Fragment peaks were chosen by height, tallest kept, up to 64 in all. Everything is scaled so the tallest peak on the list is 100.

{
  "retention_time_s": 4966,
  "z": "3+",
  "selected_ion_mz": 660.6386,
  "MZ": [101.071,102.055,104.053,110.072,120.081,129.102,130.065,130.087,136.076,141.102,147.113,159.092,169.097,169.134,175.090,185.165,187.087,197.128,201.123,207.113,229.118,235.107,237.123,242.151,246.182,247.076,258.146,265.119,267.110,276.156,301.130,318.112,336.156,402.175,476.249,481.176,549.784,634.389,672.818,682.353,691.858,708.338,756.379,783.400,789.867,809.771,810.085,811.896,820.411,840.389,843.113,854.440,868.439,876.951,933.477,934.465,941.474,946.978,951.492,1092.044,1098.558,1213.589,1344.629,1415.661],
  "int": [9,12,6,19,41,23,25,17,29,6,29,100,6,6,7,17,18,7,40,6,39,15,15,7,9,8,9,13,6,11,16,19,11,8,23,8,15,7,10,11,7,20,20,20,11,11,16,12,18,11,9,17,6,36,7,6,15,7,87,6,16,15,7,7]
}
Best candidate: GGWTYAMDFPATYTRDK, probability 99%
Molecular formula: C90H126N22O27S
Monoisotopic mass: 1978.8883 Da
Mass error: +2.8 ppm
Neutral mass: 1978.894 Da
Interpreted peaks:
104.05	immonium M
120.08	immonium F
129.10	y1-H2O
130.09	y1-NH3
136.08	immonium Y
141.10	internal PA-CO
147.11	y1
159.09	immonium W
169.10	internal PA
207.11	internal YA-CO
235.11	internal YA
237.12	internal TY-CO
247.08	internal MD
265.12	internal TY
301.13	b3
318.11	internal AMD
336.16	internal TYA
402.18	b4
476.25	y8^2+
481.18	internal YAMD
549.78	y9^2+
672.82	y11^2+
682.35	y5
708.34	y12^2+
783.40	y6
789.87	y13^2+
840.39	y14^2+
854.44	y7
933.48	y8-H2O
934.47	y8-NH3
951.49	y8
1098.56	y9
1213.59	y10
1344.63	y11
1415.66	y12

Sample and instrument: Origin (species): Mus musculus. Sample conditions: strain: C57BL/10J; extract: SDS lysate, MED FASP LysC and trypsin digest. For digestion, trypsin was used. Fragmentation was carried out by HCD, with Q Exactive HF as the instrument.